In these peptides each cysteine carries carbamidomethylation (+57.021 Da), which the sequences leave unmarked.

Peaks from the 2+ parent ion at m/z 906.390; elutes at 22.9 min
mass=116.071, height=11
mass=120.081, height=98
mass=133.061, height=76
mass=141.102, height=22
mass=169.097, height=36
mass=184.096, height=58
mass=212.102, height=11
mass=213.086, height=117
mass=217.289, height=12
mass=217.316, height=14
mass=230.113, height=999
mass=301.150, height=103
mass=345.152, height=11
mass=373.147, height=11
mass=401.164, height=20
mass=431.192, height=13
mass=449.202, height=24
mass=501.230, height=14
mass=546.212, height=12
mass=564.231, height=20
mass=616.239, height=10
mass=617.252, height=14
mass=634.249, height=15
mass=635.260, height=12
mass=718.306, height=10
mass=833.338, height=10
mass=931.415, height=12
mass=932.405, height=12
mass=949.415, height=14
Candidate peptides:
1. YGK(+100.02)DATNVGDEGGFAPN - tentative
Observed mass: 1810.765 Da
Matched peaks: 120.081 (immonium F) | 133.061 (y1) | 141.102 (int(AP-CO)) | 169.097 (int(AP)) | 212.102 (y2-H2O) | 213.086 (y2-NH3) | 230.113 (y2) | 301.150 (y3) | 401.164 (int(GK(+100.02)D)) | 431.192 (b3-H2O) | 449.202 (b3) | 564.231 (b4) | 617.252 (b5-H2O) | 635.260 (b5) | 718.306 (b6-H2O) | 931.415 (b8-H2O) | 932.405 (b8-NH3)

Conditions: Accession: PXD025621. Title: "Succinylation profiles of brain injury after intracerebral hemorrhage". Organism of origin: Mus musculus. Proteolytic enzyme: trypsin. Fragmentation: HCD; instrument: Q Exactive HF.